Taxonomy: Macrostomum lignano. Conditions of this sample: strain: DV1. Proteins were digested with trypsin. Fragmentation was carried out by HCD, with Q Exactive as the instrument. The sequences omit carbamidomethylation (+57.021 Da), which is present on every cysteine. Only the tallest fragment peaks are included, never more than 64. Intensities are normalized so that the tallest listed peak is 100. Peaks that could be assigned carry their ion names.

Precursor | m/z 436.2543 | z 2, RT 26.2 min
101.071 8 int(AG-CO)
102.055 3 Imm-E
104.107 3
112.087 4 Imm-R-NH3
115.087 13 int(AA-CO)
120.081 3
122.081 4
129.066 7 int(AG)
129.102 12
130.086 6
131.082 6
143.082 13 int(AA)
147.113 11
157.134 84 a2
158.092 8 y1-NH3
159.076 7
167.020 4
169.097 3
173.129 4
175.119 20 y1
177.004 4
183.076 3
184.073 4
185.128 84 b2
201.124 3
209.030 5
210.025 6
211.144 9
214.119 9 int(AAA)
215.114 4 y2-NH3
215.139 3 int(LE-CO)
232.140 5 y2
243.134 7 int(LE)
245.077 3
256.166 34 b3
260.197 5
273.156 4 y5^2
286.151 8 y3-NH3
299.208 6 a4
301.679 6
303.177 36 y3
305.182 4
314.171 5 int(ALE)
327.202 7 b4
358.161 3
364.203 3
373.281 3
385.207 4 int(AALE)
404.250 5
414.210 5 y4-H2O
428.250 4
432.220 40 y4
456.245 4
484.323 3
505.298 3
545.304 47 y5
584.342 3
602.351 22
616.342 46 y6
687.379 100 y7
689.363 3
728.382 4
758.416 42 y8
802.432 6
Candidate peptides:
1. LAAALEAGR - 99%
Mods: none
Molecular formula: C37H66N12O12
Precursor mass error: +2.0 ppm
Intensity explained: 79%
Bond coverage: 8 of 8
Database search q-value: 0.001
Order not shown by the fragments: none